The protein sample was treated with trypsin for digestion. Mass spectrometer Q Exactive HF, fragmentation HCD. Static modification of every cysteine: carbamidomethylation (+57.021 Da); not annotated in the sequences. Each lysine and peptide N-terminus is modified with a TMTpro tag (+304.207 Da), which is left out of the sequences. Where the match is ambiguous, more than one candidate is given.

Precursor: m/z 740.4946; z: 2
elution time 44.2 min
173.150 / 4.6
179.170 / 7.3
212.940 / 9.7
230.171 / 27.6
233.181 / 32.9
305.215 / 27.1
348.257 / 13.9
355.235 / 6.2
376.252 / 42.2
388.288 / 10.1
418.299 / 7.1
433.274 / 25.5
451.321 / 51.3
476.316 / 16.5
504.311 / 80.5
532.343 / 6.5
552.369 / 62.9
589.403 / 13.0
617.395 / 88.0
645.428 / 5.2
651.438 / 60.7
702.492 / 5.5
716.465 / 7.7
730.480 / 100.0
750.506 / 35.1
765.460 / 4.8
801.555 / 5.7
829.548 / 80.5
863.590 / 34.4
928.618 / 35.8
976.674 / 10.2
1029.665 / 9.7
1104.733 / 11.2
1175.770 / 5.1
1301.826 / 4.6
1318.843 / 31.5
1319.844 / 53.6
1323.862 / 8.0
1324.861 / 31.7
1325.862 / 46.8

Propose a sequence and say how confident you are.
AGAILVVTK
Estimated probability: 0.99

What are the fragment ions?
- cleaved tag, 305.215
- a1, 348.257
- int. GAIL, 355.235
- b1, 376.252
- b2, 433.274
- y1, 451.321
- a3, 476.316
- b3, 504.311
- y2, 552.369
- a4, 589.403
- b4, 617.395
- y3, 651.438
- b5, 730.480
- y4, 750.506
- a6, 801.555
- b6, 829.548
- y5, 863.590
- b7, 928.618
- y6, 976.674
- b8, 1029.665
- y8, 1104.733

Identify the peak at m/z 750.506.
Identity of m/z 750.506: y4 - the last 4 residues (VVTK), charge 1+.